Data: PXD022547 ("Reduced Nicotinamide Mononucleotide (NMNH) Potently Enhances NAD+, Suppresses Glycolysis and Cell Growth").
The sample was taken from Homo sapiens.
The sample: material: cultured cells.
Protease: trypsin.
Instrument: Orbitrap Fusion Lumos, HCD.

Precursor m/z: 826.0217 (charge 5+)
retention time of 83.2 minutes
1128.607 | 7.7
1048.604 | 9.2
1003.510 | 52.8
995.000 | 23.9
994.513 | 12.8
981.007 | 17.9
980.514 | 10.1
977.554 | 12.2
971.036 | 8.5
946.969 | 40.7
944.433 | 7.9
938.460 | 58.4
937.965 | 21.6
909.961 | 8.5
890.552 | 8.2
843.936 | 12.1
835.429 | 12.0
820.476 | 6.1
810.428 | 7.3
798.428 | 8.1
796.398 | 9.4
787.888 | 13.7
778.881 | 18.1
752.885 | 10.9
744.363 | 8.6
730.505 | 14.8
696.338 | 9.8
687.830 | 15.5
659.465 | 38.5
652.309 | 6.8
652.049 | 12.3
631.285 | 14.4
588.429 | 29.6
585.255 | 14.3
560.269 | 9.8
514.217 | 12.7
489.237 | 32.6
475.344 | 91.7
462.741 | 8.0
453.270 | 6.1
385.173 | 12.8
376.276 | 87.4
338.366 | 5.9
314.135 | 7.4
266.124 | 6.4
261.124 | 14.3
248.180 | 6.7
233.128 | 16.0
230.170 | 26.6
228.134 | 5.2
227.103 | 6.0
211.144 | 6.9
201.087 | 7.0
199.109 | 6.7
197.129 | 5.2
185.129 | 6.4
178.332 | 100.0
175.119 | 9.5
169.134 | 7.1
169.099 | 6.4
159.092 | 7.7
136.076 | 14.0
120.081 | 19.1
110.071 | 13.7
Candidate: QHNDEC[+57.0215]K[+229.1629]HLLSLMGIPYLDAPSEAEASC[+57.0215]AALVK[+229.1629]
Conf.: highly likely, 90%
Theoretical neutral mass: 4125.0739 Da
Bond coverage: 12 of 32
Protein match: Flap endonuclease 1 (FEN1, P39748)
Protein positions: 136-168
Taxon: Homo sapiens
Residues the ladder does not order: Q1-H2, N3-L9, L12-G14, P16-E25, A26-C28
Annotated peaks:
m/z 110.071: H immonium
m/z 136.076: Y immonium
m/z 169.099: int. AP
m/z 185.129: int. AL
m/z 201.087: int. EA
m/z 211.144: int. IP
m/z 230.170: whole tag
m/z 233.128: int. PY-28
m/z 261.124: int. PY
m/z 266.124: b2
m/z 314.135: int. PSE
m/z 376.276: y1
m/z 385.173: int. APSE
m/z 475.344: y2
m/z 489.237: int. PYLD
m/z 514.217: int. PSEAE
m/z 560.269: int. PYLDA
m/z 585.255: int. PSEAEA
m/z 588.429: y3
m/z 631.285: b8-17(2+)
m/z 659.465: y4
m/z 687.830: b9-17(2+)
m/z 696.338: b9(2+)
m/z 730.505: y5
m/z 744.363: b10-17(2+)
m/z 752.885: b10(2+)
m/z 787.888: b11-17(2+)
m/z 796.398: b11(2+)
m/z 843.936: b12-18(2+)
m/z 937.965: b14-18(2+)
m/z 938.460: b14-17(2+)
m/z 946.969: b14(2+)
m/z 994.513: b15-18(2+)
m/z 995.000: b15-17(2+)
m/z 1003.510: b15(2+)
m/z 1048.604: y8